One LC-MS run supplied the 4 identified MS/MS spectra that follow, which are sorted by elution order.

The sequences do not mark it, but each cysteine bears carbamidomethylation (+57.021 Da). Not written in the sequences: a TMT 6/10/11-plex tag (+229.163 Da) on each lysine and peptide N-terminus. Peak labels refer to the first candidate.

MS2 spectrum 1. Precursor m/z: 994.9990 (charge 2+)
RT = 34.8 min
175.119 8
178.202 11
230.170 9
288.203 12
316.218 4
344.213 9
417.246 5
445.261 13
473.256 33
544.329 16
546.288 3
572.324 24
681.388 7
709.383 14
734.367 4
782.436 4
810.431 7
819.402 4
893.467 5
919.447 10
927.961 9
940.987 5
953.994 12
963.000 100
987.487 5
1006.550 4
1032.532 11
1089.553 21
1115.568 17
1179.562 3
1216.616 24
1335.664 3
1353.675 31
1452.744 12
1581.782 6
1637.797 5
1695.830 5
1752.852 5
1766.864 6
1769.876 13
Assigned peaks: y1 = 175.119, y2 = 288.203, y3 = 417.246, y4 = 546.288, y6 = 734.367, y8 = 919.447, y9 = 1032.532, y10 = 1179.562, b1 = 344.213, b2 = 473.256, b3 = 572.324, b4 = 709.383, b5 = 810.431, y10-64 = 1115.568, y11-64 = 1216.616, y12-64 = 1353.675, y13-64 = 1452.744, y14-64 = 1581.782, b6-64 = 893.467, b7-64 = 1006.550, b13-64 = 1637.797, a1 = 316.218, a2 = 445.261, a3 = 544.329, a4 = 681.388, a5 = 782.436, prec-64^2 = 963.000, tag ion = 230.170
First choice: NEVHTM[Oxidation]LGQSTEEIR (confident)

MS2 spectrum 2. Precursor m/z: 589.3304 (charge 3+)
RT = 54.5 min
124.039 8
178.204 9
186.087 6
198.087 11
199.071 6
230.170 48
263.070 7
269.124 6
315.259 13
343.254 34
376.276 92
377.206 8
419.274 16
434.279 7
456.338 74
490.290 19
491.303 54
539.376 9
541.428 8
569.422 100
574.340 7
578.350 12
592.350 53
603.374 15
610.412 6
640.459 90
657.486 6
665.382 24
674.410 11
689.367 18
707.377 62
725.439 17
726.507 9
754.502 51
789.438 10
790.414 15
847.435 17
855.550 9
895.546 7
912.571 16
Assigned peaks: y1 = 376.276, y2 = 491.303, y3 = 592.350, y4 = 707.377, b1 = 343.254, b2 = 456.338, b3 = 569.422, b4 = 640.459, b5 = 754.502, b6 = 855.550, b7 = 912.571, y3-18 = 574.340, y4-18 = 689.367, y5-64 = 790.414, y6-64 = 847.435, b7-17 = 895.546, a1 = 315.259, a3 = 541.428, a5 = 726.507, AN internal = 186.087, M[Oxidation]D internal = 263.070, tag ion = 230.170
First choice: ILIANTGM[Oxidation]DTDK (confident)

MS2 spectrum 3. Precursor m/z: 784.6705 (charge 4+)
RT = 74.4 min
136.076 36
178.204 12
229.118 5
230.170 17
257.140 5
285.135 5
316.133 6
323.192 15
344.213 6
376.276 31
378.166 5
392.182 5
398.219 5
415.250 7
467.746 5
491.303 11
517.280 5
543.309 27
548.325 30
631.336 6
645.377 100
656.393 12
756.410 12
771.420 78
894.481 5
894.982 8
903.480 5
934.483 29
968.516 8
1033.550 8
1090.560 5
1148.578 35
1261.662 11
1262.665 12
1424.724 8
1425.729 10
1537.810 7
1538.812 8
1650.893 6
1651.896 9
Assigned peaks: y1 = 376.276, y2 = 491.303, y3 = 548.325, y4 = 645.377, y4^2 = 323.192, b1 = 344.213, b2 = 415.250, b3 = 543.309, b4 = 656.393, b5 = 771.420, b6 = 934.483, b7 = 1033.550, b8 = 1148.578, b9 = 1261.662, b10 = 1424.724, b11 = 1537.810, b12 = 1650.893, b13^2 = 894.481, y5-17 = 756.410, LD internal = 229.118, HF-28 internal = 257.140, HF internal = 285.135, PM[Oxidation]A internal = 316.133, DYV internal = 378.166, LDY internal = 392.182, IHF internal = 398.219, Imm-Y = 136.076, tag ion = 230.170, b13^2 M+1 = 894.982, b9 M+1 = 1262.665, b10 M+1 = 1425.729, b11 M+1 = 1538.812, b12 M+1 = 1651.896
First choice: NAQLDYVDLYIIHFPM[Oxidation]ALQPGDK (confident)

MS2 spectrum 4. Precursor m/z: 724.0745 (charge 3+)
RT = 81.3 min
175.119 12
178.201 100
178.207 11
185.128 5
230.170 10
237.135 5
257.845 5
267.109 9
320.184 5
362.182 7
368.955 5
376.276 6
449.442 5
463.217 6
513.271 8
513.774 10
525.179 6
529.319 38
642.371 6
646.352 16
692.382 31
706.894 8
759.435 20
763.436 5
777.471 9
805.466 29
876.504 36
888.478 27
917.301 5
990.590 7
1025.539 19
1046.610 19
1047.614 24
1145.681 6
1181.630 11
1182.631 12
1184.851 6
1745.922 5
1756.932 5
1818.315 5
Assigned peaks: y1 = 175.119, y6 = 646.352, y7 = 759.435, y8 = 888.478, y9 = 1025.539, y9^2 = 513.271, y11 = 1181.630, y16 = 1756.932, b3 = 529.319, b4 = 692.382, b5 = 805.466, b6 = 876.504, b8 = 1046.610, b9 = 1145.681, a5 = 777.471, LA internal = 185.128, VH internal = 237.135, HE internal = 267.109, DYLA internal = 463.217, tag ion = 230.170, b8 M+1 = 1047.614, y11 M+1 = 1182.631
First choice: ALDYLAIGVHELAAISER (confident)

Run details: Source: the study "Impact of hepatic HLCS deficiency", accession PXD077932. The sample analysed here came from Mus musculus. Recorded for this sample: run type: fraction series; material: liver; genotype: Hlcs floxed; time: 24 h fasted; tmt mix: eGFP-injected control and iCre-injected Hlcs liver knockout; fraction: 9. Proteolysis was carried out with trypsin. Which instrument and fragmentation? Orbitrap Fusion Lumos and HCD.